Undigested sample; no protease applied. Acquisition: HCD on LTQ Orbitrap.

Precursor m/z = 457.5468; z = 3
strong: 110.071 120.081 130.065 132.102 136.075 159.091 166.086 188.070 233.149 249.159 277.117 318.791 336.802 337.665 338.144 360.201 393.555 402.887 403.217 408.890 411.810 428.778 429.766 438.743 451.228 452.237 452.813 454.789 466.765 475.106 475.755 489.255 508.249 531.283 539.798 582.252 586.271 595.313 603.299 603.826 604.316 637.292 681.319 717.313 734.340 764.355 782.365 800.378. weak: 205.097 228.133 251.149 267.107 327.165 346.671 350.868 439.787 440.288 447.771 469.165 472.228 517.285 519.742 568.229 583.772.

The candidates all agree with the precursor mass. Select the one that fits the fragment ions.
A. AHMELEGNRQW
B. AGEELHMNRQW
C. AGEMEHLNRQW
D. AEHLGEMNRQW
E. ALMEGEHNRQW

Candidate D, AEHLGEMNRQW.

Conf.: very strong, 99%
Fragment matches:
603.299 y4
637.292 b6
338.144 b3
586.271 y4-17
159.091 immonium W
489.255 y3
110.071 immonium H
508.249 b5
451.228 b4
734.340 y5
717.313 y5-17
205.097 y1
583.772 b10^2+
519.742 b9^2+
472.228 y3-17